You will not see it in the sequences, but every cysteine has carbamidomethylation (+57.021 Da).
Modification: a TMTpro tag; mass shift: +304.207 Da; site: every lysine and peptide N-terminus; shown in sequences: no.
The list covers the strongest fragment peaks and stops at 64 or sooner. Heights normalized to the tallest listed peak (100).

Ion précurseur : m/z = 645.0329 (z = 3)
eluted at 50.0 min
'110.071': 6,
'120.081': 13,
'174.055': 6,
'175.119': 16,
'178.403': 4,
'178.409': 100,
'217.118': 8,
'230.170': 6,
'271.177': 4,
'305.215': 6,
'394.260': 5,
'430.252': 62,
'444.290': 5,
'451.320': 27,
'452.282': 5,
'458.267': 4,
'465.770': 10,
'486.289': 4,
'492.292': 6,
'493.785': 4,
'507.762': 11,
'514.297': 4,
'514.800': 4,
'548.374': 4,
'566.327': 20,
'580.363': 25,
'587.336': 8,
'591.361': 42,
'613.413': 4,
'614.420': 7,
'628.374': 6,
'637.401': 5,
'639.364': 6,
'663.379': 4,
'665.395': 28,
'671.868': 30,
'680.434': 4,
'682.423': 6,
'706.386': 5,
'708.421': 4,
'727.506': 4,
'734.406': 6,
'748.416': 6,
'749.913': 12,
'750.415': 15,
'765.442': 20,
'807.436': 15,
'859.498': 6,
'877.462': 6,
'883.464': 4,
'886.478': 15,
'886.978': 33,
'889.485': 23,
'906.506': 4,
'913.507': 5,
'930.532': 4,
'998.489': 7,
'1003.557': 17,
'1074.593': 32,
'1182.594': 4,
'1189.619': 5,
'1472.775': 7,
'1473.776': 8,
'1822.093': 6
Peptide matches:
  RPSVDAPVTDVGFLR, confident
Formula: C80[13C]7H142N22[15N]2O25; Cleavages seen: 11 of 14; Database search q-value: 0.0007; Protein's organism: Homo sapiens; Measured neutral mass: 1932.077 Da
Marked peaks:
| m/z | ion |
|---|---|
| 175.12 | y1 |
| 492.29 | y4 |
| 591.36 | y5 |
| 706.39 | y6 |
| 807.44 | y7 |
| 906.51 | y8 |
| 1003.56 | y9 |
| 1074.59 | y10 |
| 1189.62 | y11 |
| 1472.78 | y14 |
| 859.50 | b5 |
| 430.25 | b5 2+ |
| 930.53 | b6 |
| 465.77 | b6 2+ |
| 514.30 | b7 2+ |
| 671.87 | b10 2+ |
| 749.91 | b12 2+ |
| 271.18 | y2-NH3 |
| 889.49 | y8-NH3 |
| 628.37 | b3-NH3 |
| 913.51 | b6-NH3 |
| 120.08 | Imm-F |
| 305.22 | whole tag |
| 514.80 | b7 2+ isotope |
| 750.42 | b12 2+ isotope |
| 1473.78 | y14 isotope |

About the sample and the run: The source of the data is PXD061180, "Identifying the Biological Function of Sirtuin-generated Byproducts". The sample was prepared from Homo sapiens. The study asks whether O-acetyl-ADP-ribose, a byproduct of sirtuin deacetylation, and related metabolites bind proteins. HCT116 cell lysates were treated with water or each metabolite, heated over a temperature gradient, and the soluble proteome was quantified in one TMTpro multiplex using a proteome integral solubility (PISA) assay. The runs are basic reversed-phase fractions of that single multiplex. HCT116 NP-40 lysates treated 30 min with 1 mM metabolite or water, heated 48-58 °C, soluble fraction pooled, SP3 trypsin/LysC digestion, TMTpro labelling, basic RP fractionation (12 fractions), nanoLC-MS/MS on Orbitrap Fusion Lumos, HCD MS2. Sample details: strain: HCT116; material: cell lysate; extract: soluble fraction after 48-58 °C heat gradient; multiplexed treatments: water control, O-acetyl-ADP-ribose, ADP-ribose, nicotinamide, NAD, AMP (1 mM each). Protease for the digest: trypsin. The mass spectrometer used was Orbitrap Fusion Lumos, with HCD as the fragmentation method.